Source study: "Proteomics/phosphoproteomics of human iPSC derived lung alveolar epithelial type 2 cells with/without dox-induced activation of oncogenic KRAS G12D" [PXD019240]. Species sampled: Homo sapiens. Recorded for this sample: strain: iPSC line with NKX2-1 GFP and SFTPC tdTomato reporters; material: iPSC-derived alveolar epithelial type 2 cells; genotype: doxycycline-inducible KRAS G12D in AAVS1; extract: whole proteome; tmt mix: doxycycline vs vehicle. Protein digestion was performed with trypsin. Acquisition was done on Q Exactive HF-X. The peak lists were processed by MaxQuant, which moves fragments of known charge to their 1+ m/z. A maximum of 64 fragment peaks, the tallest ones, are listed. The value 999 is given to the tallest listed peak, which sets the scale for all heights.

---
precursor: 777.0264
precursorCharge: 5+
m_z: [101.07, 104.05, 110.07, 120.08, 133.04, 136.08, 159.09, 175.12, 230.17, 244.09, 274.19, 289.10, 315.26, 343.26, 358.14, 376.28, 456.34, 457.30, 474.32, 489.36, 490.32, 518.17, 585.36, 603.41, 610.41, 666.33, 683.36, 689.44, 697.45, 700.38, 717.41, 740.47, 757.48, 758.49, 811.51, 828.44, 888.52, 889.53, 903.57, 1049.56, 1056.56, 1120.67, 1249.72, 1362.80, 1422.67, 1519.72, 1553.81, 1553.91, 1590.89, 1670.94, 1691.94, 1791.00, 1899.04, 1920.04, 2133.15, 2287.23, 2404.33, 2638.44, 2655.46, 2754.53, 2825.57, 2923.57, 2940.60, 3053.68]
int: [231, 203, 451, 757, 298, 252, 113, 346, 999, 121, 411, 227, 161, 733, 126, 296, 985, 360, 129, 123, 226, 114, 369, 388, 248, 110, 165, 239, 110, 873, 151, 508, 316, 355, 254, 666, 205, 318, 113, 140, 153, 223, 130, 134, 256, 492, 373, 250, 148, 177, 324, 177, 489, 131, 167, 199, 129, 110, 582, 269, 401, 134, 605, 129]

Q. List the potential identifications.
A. [TMT6plex]-LNQDQLDAVSK[TMT6plex]YQEVTNNLEFAK[TMT6plex]ELQR
Certainty: secure
Could also be: none found

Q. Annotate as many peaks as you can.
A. 230.17 = cleaved tag, 700.38 = b4, 120.08 = imm(F), 343.26 = b1, 828.44 = b5, 2940.60 = y21, 2655.46 = y18, 2825.57 = y20, 585.36 = b3, 457.30 = b2, 175.12 = y1, 1691.94 = y12, 2754.53 = y19, 136.08 = imm(Y), 101.07 = imm(Q), 1120.67 = y7, 1791.00 = y13, 315.26 = a1, 1056.56 = b7, 1590.89 = y11, 1362.80 = y9, 2923.57 = y21-NH3, 1920.04 = y14, 1249.72 = y8, 3053.68 = y22, 358.14 = internal NQD, 244.09 = internal QD, 2638.44 = y18-NH3

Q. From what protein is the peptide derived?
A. Caprin-1 (CAPRIN1, Q14444), residues 88 to 114.

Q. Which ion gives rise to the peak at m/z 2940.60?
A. It is y21 at m/z 2940.60: the last 21 residues (DAVSKYQEVTNNLEFAKELQR), charge 1+.